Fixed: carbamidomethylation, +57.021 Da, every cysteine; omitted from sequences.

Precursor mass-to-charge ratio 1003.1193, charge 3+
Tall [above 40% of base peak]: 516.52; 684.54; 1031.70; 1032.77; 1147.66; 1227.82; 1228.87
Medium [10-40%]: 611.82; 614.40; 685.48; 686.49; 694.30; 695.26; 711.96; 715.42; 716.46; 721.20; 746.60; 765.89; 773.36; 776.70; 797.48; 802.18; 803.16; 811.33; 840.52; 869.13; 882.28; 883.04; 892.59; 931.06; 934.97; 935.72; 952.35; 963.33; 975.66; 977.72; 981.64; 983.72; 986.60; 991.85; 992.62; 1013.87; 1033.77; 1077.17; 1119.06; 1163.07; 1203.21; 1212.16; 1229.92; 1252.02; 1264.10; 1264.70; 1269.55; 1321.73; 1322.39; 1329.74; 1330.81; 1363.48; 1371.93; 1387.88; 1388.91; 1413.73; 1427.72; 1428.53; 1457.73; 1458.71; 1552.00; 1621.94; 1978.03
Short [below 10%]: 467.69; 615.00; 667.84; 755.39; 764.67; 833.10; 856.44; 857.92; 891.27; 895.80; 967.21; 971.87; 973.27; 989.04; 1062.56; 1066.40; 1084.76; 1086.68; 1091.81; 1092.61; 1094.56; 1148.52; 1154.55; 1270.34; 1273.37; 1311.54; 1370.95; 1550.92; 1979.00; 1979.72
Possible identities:
1. AFDHDEGPNTGGMGAYCPVPHISDDVLK[Label:13C(6)15N(2)]	99%
Precursor mass error: -0.2 ppm; Matched intensity: 33%; Bond coverage: 10 of 27; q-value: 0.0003; Source protein: Phosphoribosylamine--glycine ligase (purD, P65895); Precursor neutral mass: 3006.336 Da; Order not fixed by the main ion series: A1-H4, D5-E6, G7-G14, P18-V19, P20-H21, S23-V26, L27-K28
Peak identities:
684.54  y6
797.48  y7 +I
1031.70  y9 +PH
516.52  y9^2
1227.82  y11 +PV
1387.88  y12 +C
1550.92  y13 +Y
1621.94  y14 +A
1269.55  y24^2
715.42  b6
1457.73  b15
891.27  b17^2 +YC
989.04  b19^2 +PV
1370.95  b26^2
685.48  y6 iso1
1032.77  y9 iso1
1228.87  y11 iso1
1388.91  y12 iso1

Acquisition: Species sampled: Staphylococcus aureus subsp. aureus str. Newman. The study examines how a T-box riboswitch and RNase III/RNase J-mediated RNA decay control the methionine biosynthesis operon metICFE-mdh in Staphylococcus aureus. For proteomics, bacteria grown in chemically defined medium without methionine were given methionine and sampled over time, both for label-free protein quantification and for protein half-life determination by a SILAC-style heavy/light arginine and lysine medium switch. The peptides result from digestion with trypsin. The method of fragmentation was CID. Fragment masses are of low resolution, good to about 0.5 m/z.